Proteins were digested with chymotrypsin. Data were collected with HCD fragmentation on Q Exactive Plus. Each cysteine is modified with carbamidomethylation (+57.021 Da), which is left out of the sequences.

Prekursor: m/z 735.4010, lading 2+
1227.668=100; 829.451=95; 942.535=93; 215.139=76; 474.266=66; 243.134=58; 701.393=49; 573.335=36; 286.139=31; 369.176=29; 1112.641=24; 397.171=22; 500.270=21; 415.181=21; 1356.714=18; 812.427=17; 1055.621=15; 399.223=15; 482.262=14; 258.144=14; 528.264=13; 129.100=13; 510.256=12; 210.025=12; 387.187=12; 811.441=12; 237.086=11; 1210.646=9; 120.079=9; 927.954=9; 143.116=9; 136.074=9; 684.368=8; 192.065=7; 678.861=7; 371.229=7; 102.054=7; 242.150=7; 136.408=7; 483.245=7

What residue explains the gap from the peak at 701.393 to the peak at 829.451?
Here the gap is 128.058, a match for glutamine (Q) with its residue mass of 128.059.

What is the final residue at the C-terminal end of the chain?
L/I, that is, leucine or isoleucine.

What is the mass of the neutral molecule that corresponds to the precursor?
Computed: 1468.787 Da. Method: (m/z − 1.00728) × 2.

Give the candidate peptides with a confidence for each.
IEN(deam)GIIQQVGREL (very high, 99%)

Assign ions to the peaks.
1227.668 is y(11), 829.451 is y(7), 942.535 is y(8), 215.139 is a(2), 474.266 is y(4), 243.134 is b(2), 701.393 is y(6), 573.335 is y(5), 286.139 is internal N(deam)GI, 1112.641 is y(10), 397.171 is b(4)-H2O, 500.270 is a(5), 415.181 is b(4), 1356.714 is y(12), 812.427 is y(7)-NH3, 1055.621 is y(9), 399.223 is internal N(deam)GII, 528.264 is b(5), 510.256 is b(5)-H2O, 387.187 is a(4), 811.441 is y(7)-H2O, 1210.646 is y(11)-NH3, 684.368 is y(6)-NH3, 678.861 is y(12)²⁺, 102.054 is immonium E, 242.150 is internal IQ